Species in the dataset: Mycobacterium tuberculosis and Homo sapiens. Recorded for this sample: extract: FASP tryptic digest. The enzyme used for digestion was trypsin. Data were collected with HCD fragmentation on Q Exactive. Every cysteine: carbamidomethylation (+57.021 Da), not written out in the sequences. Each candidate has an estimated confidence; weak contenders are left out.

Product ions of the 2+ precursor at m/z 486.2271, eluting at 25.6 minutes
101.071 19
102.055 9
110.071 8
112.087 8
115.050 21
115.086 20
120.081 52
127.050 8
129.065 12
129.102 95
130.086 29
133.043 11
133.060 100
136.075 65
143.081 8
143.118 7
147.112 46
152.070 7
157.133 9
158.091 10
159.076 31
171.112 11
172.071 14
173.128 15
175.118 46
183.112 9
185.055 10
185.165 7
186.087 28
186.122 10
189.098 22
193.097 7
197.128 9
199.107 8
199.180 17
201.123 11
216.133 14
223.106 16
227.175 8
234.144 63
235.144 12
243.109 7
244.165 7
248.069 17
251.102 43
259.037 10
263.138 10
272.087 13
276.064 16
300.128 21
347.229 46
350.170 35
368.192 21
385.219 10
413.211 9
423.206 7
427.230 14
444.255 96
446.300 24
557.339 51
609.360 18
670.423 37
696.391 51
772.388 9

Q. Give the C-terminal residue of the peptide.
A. K (lysine).

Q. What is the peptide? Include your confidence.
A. DCSYVLSK (99%)

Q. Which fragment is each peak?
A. 129.10 y1-H2O; 136.08 immonium Y; 234.14 y2; 696.39 y6; 347.23 y3; 147.11 y1; 350.17 internal-SYV; 130.09 y1-NH3; 446.30 y4; 609.36 y5; 248.07 a2; 276.06 b2; 216.13 y2-H2O; 133.04 immonium C(cam)

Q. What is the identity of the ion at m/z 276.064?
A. m/z 276.064 is assigned as b2, that is, the first 2 residues (DC), charge 1+.

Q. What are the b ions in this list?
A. b2.

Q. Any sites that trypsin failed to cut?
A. Count: 0.

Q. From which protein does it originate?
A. Mucin-5B (MUC5B, Q9HC84, Homo sapiens), residues 446 to 453.